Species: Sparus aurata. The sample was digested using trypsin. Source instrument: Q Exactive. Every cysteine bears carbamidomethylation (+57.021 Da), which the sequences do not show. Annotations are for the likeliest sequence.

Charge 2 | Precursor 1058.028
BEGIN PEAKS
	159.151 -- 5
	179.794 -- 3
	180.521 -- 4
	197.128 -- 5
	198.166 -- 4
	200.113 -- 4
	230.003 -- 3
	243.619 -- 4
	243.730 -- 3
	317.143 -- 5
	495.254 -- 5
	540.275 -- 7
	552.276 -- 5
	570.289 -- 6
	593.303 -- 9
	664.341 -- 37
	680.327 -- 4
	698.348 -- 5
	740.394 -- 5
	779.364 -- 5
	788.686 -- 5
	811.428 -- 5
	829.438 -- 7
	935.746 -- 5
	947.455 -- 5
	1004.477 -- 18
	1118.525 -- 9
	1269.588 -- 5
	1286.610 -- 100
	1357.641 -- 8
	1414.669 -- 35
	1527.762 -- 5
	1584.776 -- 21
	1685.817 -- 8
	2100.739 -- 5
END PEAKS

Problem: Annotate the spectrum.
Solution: y5 at 593.303; y6 +A at 664.341; y7 +D at 779.364; y9 +PA at 947.455; y10 +G at 1004.477; y11 +N at 1118.525; y13 +PA at 1286.610; y14 +A at 1357.641; y15 +G at 1414.669; y16 +L at 1527.762; y17 +G at 1584.776; y18 +T at 1685.817; b10 at 829.438; y13-NH3 at 1269.588; b7-H2O at 570.289; b9-H2O at 740.394; b10-H2O at 811.428; int(STGA) at 317.143

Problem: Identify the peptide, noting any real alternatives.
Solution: LSTGATGLGAPANGPADAGPYTR, 99%